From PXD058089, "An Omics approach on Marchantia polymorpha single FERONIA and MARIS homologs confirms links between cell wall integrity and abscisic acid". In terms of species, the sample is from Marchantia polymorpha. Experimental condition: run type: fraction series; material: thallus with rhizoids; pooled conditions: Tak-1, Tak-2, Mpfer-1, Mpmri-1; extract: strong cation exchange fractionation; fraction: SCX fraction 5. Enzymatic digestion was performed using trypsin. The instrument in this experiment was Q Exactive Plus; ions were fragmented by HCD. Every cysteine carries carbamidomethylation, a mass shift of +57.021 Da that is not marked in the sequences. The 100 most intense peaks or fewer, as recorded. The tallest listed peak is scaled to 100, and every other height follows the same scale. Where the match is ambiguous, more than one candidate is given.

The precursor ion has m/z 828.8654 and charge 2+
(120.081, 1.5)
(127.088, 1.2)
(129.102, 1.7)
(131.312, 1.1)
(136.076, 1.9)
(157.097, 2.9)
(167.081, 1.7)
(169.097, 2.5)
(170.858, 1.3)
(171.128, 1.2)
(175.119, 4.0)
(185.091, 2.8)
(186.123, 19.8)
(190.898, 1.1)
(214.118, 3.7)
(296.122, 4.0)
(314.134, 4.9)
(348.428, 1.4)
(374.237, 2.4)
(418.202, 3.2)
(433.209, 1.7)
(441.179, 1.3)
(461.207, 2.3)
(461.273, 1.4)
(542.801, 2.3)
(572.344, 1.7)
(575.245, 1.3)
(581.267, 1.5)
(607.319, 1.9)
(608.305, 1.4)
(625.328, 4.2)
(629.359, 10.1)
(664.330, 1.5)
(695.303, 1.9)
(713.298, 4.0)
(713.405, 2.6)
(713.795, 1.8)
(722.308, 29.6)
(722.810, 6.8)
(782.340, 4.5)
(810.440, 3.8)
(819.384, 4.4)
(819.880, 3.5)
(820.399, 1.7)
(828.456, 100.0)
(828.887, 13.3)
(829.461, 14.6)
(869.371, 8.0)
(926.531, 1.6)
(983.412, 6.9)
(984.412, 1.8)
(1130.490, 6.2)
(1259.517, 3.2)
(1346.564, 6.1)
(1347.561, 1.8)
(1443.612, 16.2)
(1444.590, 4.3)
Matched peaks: y1 +R 175.119; y3 +NE 418.202; y4 +Y 581.267; y5 +N 695.303; y6 +S 782.340; y7 +S 869.371; y8 +N 983.412; y9 +F 1130.490; y10 +E 1259.517; y11 +S 1346.564; y12 +P 1443.612; y12 2+ 722.308; b2 +NV 214.118; y12-H2O 2+ 713.298; a2 186.123; internal-PS-CO 157.097; internal-PS-H2O 167.081; internal-PS 185.091; internal-PSE-H2O 296.122; internal-PSE 314.134; internal-PSEFN 575.245; F immonium 120.081; Y immonium 136.076; y12-H2O 2+ isotope 713.795; y12 2+ isotope 722.810; y8 isotope 984.412; y11 isotope 1347.561
Proposed peptides:
#1 NVPSEFNSSNYNER	0.99
Chemical formula: C69H101N21O27; Theoretical neutral mass: 1655.7176 Da; Error: -0.8 ppm; Matched intensity: 44%